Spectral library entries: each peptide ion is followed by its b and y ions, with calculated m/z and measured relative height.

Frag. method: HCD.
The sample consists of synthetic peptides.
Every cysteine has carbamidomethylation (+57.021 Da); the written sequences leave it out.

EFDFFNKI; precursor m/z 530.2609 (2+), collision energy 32
132.102	61	y1
260.197	79	y2
374.240	74	y3
521.308	100	y4
668.377	44	y5
783.404	66	y6

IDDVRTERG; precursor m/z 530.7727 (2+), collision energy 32
229.118	4	b2
232.140	4	y2
309.670	3	y5++
344.145	4	b3
350.685	2	b6++
359.204	100	y6++
416.717	41	y7++
462.231	5	y4
474.231	3	y8++
493.257	5	b8++
700.362	3	b6
829.405	4	b7

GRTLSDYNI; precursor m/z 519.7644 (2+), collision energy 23
132.102	38	y1
214.130	4	b2
246.145	36	y2
315.664	4	b6++
397.196	20	b7++
409.208	5	y3
428.262	15	b4
454.217	26	b8++
515.294	13	b5
611.267	2	y5
630.321	64	b6
793.384	85	b7
907.427	100	b8

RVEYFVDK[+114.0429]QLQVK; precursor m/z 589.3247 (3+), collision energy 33
147.113	29	y1
246.181	24	y2
374.240	13	y3
385.219	18	b3
429.264	8	y6++
486.777	8	y7++
487.324	27	y4
536.311	4	y8++
548.283	67	b4
615.382	24	y5
695.351	100	b5
794.420	41	b6
857.520	13	y6
909.446	44	b7
972.547	36	y7
1071.616	11	y8

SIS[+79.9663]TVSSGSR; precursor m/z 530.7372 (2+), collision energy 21
175.119	2	y1
201.123	40	b2
319.172	9	y3
368.122	9	b3
406.204	13	y4
430.679	3	y8++
487.221	6	y9++
493.237	77	y5
568.238	5	b5
592.305	28	y6
693.353	18	y7
860.351	100	y8

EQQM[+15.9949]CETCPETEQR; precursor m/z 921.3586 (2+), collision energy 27
175.119	6	y1
258.108	5	b2
303.178	15	y2
386.167	6	b3
432.220	13	y3
533.268	19	y4
655.261	1	y10++
662.310	3	y5
693.233	2	b5
728.779	7	y11++
759.363	100	y6
792.808	15	y12++
822.276	3	b6
856.837	3	y13++
919.394	40	y7
923.323	4	b7
1020.441	36	y8
1083.354	6	b8
1149.484	17	y9
1309.515	26	y10
1410.497	1	b11
1456.550	14	y11
1584.609	4	y12
1667.598	1	b13